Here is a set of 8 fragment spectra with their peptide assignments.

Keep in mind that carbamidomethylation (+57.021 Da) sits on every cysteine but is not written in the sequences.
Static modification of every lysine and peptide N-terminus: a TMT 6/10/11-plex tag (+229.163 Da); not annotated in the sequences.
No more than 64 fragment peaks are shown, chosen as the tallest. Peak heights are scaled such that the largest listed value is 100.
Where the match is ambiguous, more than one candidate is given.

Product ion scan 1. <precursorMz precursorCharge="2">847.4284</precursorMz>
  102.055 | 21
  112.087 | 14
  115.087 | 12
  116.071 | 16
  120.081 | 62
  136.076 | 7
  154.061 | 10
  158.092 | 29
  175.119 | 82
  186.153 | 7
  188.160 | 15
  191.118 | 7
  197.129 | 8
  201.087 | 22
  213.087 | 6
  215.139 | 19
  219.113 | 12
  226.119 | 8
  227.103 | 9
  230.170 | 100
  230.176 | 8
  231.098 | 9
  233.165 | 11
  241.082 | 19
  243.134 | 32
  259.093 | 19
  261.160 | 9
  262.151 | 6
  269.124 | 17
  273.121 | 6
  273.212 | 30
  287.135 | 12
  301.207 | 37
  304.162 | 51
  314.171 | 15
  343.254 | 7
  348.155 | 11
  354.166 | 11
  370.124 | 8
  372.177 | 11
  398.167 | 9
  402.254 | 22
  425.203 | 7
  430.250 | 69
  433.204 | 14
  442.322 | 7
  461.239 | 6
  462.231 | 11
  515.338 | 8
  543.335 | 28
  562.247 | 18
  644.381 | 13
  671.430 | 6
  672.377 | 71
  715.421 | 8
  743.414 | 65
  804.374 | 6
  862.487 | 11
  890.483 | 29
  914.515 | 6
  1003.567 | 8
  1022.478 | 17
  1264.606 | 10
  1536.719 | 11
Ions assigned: 102.055 = imm. E; 112.087 = imm. R-NH3; 120.081 = imm. F; 158.092 = y1-NH3; 175.119 = y1; 191.118 = internal AF-CO; 201.087 = internal EA; 215.139 = internal EL-CO; 219.113 = internal AF; 230.170 = whole tag; 231.098 = internal EE-CO; 233.165 = internal FL-CO; 241.082 = internal EE-H2O; 243.134 = internal EL; 259.093 = internal EE; 261.160 = internal FL; 273.212 = a1; 287.135 = y2-NH3; 301.207 = b1; 304.162 = y2; 314.171 = internal LEA; 348.155 = internal EAF; 354.166 = internal ELE-H2O; 372.177 = internal ELE; 402.254 = a2; 430.250 = b2; 433.204 = y3; 461.239 = internal LEAF; 515.338 = a3; 543.335 = b3; 562.247 = y4; 644.381 = a4; 672.377 = b4; 715.421 = a5; 743.414 = b5; 804.374 = y6; 862.487 = a6; 890.483 = b6; 1003.567 = b7; 1022.478 = y8; 1264.606 = y10
Leading candidate: AELEAFLEEEER, high, 99%
Modified residues: only the fixed ones | Molecular formula: C71[13C]4H117N16[15N]O27 | Mass error: +0.8 ppm | Taxon: Drosophila melanogaster | Observed mass: 1692.842 Da

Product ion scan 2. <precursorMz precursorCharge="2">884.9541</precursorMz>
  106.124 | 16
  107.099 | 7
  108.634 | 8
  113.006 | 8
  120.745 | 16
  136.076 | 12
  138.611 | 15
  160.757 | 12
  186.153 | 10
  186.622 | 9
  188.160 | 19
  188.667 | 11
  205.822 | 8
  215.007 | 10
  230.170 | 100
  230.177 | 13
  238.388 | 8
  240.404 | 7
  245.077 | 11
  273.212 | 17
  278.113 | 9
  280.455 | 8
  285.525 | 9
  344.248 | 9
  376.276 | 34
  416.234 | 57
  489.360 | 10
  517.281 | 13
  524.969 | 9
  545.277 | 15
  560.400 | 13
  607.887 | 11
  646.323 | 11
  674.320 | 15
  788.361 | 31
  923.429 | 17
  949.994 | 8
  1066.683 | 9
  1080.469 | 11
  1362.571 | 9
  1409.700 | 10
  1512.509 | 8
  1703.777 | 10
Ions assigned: 136.076 = imm. Y; 230.170 = whole tag; 273.212 = a1; 376.276 = y1; 416.234 = b2; 489.360 = y2; 517.281 = a3; 545.277 = b3; 560.400 = y3; 646.323 = a4; 674.320 = b4; 788.361 = b5; 1080.469 = b7
Leading candidate: ADEENYEEAIK, high, 99%
Modified residues: only the fixed ones | Molecular formula: C71[13C]8H123N15[15N]2O28 | Mass error: +0.2 ppm | Taxon: Drosophila melanogaster | Observed mass: 1767.894 Da

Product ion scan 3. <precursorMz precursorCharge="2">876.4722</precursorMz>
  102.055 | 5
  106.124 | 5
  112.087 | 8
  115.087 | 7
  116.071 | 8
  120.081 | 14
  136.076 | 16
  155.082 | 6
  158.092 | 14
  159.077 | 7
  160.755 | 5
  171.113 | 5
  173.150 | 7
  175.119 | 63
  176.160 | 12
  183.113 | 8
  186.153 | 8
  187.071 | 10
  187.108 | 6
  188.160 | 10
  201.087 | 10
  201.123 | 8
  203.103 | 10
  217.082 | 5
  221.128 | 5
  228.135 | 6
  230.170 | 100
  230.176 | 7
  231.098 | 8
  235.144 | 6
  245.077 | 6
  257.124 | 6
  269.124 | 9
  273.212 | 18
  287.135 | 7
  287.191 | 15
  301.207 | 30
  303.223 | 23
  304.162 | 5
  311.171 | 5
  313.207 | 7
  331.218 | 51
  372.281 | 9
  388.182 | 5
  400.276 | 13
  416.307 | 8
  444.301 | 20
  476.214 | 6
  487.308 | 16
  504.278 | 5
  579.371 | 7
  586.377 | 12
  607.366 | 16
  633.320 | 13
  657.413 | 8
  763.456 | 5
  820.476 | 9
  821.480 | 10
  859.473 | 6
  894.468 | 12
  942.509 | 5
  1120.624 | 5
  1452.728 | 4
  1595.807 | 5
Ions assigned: 102.055 = imm. E; 112.087 = imm. R-NH3; 136.076 = imm. Y; 158.092 = y1-NH3; 175.119 = y1; 228.135 = internal GGL; 230.170 = whole tag; 287.135 = y2-NH3; 303.223 = a1; 304.162 = y2; 331.218 = b1; 388.182 = y3-NH3; 416.307 = a2; 444.301 = b2; 504.278 = y4; 579.371 = a3; 607.366 = b3; 633.320 = y5; 763.456 = b5; 820.476 = b6; 821.480 = b6 isotope
Leading candidate: TIYVGGLADEVTER, high, 99%
Modified residues: only the fixed ones | Molecular formula: C74[13C]4H127N18[15N]O26 | Mass error: -0.3 ppm | Taxon: Drosophila melanogaster | Observed mass: 1750.930 Da

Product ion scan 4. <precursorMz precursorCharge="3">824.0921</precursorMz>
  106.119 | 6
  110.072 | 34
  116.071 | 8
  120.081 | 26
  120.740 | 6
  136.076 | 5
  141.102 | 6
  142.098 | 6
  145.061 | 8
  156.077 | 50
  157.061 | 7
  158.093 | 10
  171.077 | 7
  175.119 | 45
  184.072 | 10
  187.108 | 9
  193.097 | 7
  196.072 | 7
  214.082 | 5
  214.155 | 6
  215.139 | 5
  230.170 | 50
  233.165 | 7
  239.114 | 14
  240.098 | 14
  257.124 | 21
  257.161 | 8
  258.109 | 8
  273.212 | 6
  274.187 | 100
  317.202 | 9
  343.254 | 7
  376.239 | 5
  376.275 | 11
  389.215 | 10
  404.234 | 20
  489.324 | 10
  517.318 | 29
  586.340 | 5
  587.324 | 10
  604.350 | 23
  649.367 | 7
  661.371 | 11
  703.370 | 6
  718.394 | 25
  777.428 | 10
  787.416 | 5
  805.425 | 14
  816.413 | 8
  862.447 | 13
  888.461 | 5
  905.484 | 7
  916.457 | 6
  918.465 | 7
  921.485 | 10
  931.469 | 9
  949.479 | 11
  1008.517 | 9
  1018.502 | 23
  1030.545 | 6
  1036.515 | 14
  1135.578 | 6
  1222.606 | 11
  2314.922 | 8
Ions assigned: 120.081 = imm. F; 145.061 = internal SG; 158.093 = y1-NH3; 175.119 = y1; 187.108 = internal SV; 230.170 = whole tag; 240.098 = internal EQ-H2O; 257.124 = internal QQ; 257.161 = y2-NH3; 258.109 = internal EQ; 274.187 = y2; 317.202 = b1; 376.239 = a2; 389.215 = y3; 404.234 = b2; 489.324 = a3; 517.318 = b3; 586.340 = b4-H2O; 604.350 = b4; 649.367 = y5; 661.371 = b5; 718.394 = b6; 777.428 = y6; 787.416 = b7-H2O; 805.425 = b7; 862.447 = b8; 888.461 = y7-NH3; 905.484 = y7; 921.485 = a9; 931.469 = b9-H2O; 949.479 = b9; 1008.517 = a10; 1018.502 = b10-H2O; 1036.515 = b10; 1135.578 = b11; 1222.606 = y10
Leading candidate: SSLSGGSGSSVLSTEQQLFDVR, high, 99%
Modified residues: only the fixed ones | Molecular formula: C101[13C]4H173N28[15N]O39 | Mass error: -0.2 ppm | Taxon: Drosophila melanogaster | Observed mass: 2469.254 Da

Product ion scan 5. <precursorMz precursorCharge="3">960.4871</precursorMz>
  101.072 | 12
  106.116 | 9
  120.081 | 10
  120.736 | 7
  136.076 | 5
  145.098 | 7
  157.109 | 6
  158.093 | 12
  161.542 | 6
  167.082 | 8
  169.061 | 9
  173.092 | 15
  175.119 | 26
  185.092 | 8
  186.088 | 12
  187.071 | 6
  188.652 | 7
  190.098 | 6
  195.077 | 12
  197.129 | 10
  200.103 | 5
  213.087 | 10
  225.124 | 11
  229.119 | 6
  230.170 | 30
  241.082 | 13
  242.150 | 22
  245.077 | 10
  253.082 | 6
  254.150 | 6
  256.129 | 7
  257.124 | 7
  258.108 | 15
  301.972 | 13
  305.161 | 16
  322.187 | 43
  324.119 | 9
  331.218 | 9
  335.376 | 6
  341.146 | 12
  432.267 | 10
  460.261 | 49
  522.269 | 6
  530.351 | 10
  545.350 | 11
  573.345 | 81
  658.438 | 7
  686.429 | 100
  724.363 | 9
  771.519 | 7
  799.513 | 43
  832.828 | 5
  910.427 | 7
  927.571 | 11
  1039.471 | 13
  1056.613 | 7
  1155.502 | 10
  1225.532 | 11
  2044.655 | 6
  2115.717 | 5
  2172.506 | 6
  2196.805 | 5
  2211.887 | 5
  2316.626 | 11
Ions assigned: 101.072 = imm. Q; 120.081 = imm. F; 145.098 = internal TA-CO; 157.109 = y1-H2O; 158.093 = y1-NH3; 173.092 = internal TA; 175.119 = y1; 186.088 = internal GQ; 187.071 = internal AD; 200.103 = internal QA; 230.170 = whole tag; 242.150 = internal LQ; 245.077 = internal DE; 257.124 = internal AGQ; 258.108 = internal QE; 305.161 = y2-NH3; 322.187 = y2; 331.218 = b1; 432.267 = a2; 460.261 = b2; 522.269 = y4; 545.350 = a3; 573.345 = b3; 658.438 = a4; 686.429 = b4; 724.363 = y6; 771.519 = a5; 799.513 = b5; 910.427 = y8; 927.571 = b6; 1039.471 = y9; 1056.613 = b7; 1225.532 = y11
Leading candidate: TELLLQETAGQLQADEGETTAEFR, high, 99%
Modified residues: only the fixed ones | Molecular formula: C120[13C]4H200N31[15N]O46 | Mass error: -0.1 ppm | Taxon: Drosophila melanogaster | Observed mass: 2878.439 Da

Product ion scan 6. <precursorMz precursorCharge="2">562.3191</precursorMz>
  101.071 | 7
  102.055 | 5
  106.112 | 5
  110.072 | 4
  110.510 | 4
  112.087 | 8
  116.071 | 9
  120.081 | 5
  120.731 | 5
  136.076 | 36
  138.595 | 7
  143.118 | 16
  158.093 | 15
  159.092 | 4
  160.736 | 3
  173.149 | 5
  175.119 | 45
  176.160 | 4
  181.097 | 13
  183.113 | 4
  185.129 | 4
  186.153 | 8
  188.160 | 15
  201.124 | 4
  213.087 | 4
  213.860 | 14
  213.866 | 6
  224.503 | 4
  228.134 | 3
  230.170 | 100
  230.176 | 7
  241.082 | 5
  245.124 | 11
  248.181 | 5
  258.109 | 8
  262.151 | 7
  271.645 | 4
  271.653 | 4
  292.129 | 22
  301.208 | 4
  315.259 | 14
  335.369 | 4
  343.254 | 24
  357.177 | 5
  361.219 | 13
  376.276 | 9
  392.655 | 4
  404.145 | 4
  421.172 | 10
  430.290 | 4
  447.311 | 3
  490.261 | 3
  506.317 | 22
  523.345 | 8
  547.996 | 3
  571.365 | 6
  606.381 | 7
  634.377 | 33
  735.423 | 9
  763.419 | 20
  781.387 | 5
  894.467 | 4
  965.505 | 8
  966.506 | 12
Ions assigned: 101.071 = imm. Q; 102.055 = imm. E; 112.087 = imm. R-NH3; 136.076 = imm. Y; 158.093 = y1-NH3; 175.119 = y1; 230.170 = whole tag; 245.124 = y2-NH3; 262.151 = y2; 315.259 = a1; 343.254 = b1; 357.177 = internal QEV; 361.219 = y3; 421.172 = internal YQE; 490.261 = y4; 506.317 = b2; 606.381 = a3; 634.377 = b3; 735.423 = a4; 763.419 = b4; 781.387 = y6
Leading candidate: LYQEVSR, high, 99%
Modified residues: only the fixed ones | Molecular formula: C47[13C]4H83N12[15N]O15 | Mass error: +0.0 ppm | Observed mass: 1122.624 Da

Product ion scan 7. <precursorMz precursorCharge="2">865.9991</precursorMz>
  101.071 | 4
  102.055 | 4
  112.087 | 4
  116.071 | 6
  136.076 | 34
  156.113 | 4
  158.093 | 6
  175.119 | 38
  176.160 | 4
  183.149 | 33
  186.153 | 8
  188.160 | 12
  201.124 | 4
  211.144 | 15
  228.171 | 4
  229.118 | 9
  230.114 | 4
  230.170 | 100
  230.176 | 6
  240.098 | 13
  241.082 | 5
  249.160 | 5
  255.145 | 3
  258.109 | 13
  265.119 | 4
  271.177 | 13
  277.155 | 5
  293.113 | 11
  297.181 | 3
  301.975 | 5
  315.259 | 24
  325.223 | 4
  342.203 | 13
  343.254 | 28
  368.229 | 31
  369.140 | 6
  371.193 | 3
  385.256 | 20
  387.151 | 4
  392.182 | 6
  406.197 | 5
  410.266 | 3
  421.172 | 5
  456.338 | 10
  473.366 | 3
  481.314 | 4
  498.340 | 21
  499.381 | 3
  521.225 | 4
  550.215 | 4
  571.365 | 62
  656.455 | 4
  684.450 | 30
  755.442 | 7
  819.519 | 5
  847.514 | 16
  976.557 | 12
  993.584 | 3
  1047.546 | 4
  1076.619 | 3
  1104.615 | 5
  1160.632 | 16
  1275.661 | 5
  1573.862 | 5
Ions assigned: 101.071 = imm. Q; 102.055 = imm. E; 112.087 = imm. R-NH3; 136.076 = imm. Y; 158.093 = y1-NH3; 175.119 = y1; 183.149 = internal LP-CO; 201.124 = internal LD-CO; 211.144 = internal LP; 229.118 = internal LD; 230.114 = internal EQ-CO; 230.170 = whole tag; 240.098 = internal EQ-H2O; 249.160 = internal LY-CO; 258.109 = internal EQ; 265.119 = internal YE-CO; 271.177 = y2-NH3; 277.155 = internal LY; 293.113 = internal YE; 315.259 = a1; 342.203 = internal LDL; 343.254 = b1; 368.229 = y3-NH3; 369.140 = internal EQE-H2O; 371.193 = internal QEL; 385.256 = y3; 387.151 = internal EQE; 392.182 = internal DLY; 406.197 = internal LYE; 421.172 = internal YEQ; 456.338 = b2; 481.314 = y4-NH3; 498.340 = y4; 521.225 = internal DLYE; 550.215 = internal YEQE; 571.365 = b3; 656.455 = a4; 684.450 = b4; 755.442 = y6; 819.519 = a5; 847.514 = b5; 976.557 = b6; 1047.546 = y8; 1076.619 = a7; 1104.615 = b7; 1160.632 = y9; 1275.661 = y10
Leading candidate: LLDLYEQELPIR, high, 99%
Modified residues: only the fixed ones | Molecular formula: C77[13C]4H132N17[15N]O23 | Mass error: +1.1 ppm | Taxon: Drosophila melanogaster | Observed mass: 1729.984 Da

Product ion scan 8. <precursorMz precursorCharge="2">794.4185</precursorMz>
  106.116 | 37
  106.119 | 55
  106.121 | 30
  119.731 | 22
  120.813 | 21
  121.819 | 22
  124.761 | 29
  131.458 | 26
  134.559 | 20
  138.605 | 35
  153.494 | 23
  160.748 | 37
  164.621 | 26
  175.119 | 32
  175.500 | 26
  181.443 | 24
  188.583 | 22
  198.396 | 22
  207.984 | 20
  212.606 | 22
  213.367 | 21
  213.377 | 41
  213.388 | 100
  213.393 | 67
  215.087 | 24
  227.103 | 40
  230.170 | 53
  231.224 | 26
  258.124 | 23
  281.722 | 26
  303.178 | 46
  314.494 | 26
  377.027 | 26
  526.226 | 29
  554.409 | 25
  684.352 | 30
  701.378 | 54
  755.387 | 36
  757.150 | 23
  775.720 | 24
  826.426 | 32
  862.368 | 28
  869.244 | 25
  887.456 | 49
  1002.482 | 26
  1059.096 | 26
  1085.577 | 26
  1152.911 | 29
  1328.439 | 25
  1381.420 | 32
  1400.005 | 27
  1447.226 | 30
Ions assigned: 175.119 = y1; 230.170 = whole tag; 303.178 = y2; 684.352 = b4-NH3; 701.378 = b4; 755.387 = b5-NH3; 826.426 = b6-NH3; 887.456 = y8; 1002.482 = y9; 1085.577 = b8
Leading candidate: RAEDAALEAEQR, fairly high, 90%
Modified residues: only the fixed ones | Molecular formula: C62[13C]4H111N20[15N]O24 | Mass error: +0.6 ppm | Observed mass: 1586.822 Da

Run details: Sample organism: Drosophila melanogaster. Sample details: material: whole embryos; time: 3-5 h after egg laying (post-MZT); extract: iPOND streptavidin pull-down of EdU-labelled nascent chromatin; multiplexed conditions: EdU pulse and thymidine chase replicates. Enzyme: trypsin. Fragmentation was carried out by HCD.